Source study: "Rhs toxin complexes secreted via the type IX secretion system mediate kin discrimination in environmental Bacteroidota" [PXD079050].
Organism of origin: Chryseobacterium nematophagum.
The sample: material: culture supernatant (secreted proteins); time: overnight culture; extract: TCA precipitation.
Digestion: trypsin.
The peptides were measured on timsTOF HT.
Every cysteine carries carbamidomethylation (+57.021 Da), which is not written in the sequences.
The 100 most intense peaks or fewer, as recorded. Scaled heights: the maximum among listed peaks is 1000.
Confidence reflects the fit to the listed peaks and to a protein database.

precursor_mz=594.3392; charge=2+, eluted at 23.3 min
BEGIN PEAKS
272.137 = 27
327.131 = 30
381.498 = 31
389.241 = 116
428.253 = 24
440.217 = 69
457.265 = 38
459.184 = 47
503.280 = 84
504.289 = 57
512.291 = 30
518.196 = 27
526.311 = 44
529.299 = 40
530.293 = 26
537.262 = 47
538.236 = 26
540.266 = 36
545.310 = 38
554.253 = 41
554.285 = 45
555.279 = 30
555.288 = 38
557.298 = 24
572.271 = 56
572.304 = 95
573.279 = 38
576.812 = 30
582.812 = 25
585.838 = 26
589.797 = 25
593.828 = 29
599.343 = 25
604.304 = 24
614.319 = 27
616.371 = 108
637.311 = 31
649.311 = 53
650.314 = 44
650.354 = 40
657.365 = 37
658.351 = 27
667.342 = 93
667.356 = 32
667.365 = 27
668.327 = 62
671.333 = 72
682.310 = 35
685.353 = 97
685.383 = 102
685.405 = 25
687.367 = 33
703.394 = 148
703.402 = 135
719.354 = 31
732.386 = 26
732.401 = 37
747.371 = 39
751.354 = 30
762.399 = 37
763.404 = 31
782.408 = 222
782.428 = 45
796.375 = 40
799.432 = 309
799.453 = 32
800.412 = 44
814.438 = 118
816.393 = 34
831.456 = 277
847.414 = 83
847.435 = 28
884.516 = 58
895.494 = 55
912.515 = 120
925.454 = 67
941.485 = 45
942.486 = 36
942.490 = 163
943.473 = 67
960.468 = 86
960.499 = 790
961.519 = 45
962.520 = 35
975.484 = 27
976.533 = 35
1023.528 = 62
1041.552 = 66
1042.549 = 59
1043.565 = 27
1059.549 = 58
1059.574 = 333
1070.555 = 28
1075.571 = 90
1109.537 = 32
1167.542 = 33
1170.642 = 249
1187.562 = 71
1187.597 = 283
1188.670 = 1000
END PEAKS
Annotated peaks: 960.499 (y8), 1059.574 (y9), 799.432 (b7), 782.408 (b7-NH3), 942.490 (y8-H2O), 912.515 (b8), 389.241 (y3), 685.383 (b6), 503.280 (y4), 847.414 (y7), 943.473 (y8-NH3), 1041.552 (b9), 1023.528 (b9-H2O), 1042.549 (b9 13C), 884.516 (a8), 504.289 (y4 13C), 895.494 (b8-NH3), 459.184 (int DTQN), 614.319 (y5-NH3), 667.365 (b6-H2O), 530.293 (y9++), 732.386 (y6)
Proposed peptide: KVLDTQNLEK - high
Mods: none | Precursor error: +6.8 ppm | Explained intensity: 36% | Residues whose order the peaks leave open: T5-Q6